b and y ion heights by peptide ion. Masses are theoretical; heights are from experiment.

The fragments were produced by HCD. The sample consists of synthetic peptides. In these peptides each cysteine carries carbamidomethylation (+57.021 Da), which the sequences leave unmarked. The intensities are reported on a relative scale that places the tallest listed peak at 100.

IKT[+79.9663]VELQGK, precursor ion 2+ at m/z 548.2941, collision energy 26
```
147.113/8% = y1;
204.134/31% = y2;
242.186/93% = b2;
332.193/12% = y3;
423.200/10% = b3;
445.277/25% = y4;
491.752/100% = y8++;
574.320/40% = y5;
651.311/9% = b5;
673.388/51% = y6;
764.395/6% = b6;
854.402/68% = y7;
892.454/8% = b7;
982.497/6% = y8
```

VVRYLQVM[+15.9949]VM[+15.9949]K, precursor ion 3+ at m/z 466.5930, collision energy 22
```
147.113/12% = y1;
199.144/18% = b2;
259.658/2% = b4++;
270.630/7% = y4++;
294.148/9% = y2;
316.200/12% = b5++;
320.164/28% = y5++;
355.245/6% = b3;
380.229/67% = b6++;
384.193/9% = y6++;
393.217/22% = y3;
429.763/19% = b7++;
440.735/2% = y7++;
503.281/11% = b8++;
518.309/9% = b4;
540.252/76% = y4;
552.815/7% = b9++;
600.317/100% = y9++;
626.333/6% = b10++;
631.393/42% = b5;
639.320/95% = y5;
649.852/64% = y10++;
759.451/54% = b6;
767.379/21% = y6;
858.520/8% = b7;
1005.555/2% = b8
```

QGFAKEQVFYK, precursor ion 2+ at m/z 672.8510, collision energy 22
```
147.113/62% = y1;
310.176/100% = y2;
333.156/59% = b3;
404.193/35% = b4;
457.245/56% = y3;
580.311/64% = y9++;
599.798/23% = b10++;
608.822/90% = y10++;
684.372/22% = y5;
813.414/91% = y6;
888.457/37% = b8;
941.509/37% = y7;
1012.546/47% = y8;
1035.526/64% = b9;
1198.589/32% = b10
```

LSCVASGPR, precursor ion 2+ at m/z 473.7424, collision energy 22
```
175.119/1% = y1;
201.123/40% = b2;
272.172/4% = y2;
329.193/22% = y3;
361.154/23% = b3;
373.684/100% = y7++;
416.225/40% = y4;
417.200/28% = y8++;
460.222/15% = b4;
487.262/97% = y5;
531.260/8% = b5;
586.331/55% = y6;
618.292/4% = b6;
746.361/78% = y7;
833.393/43% = y8
```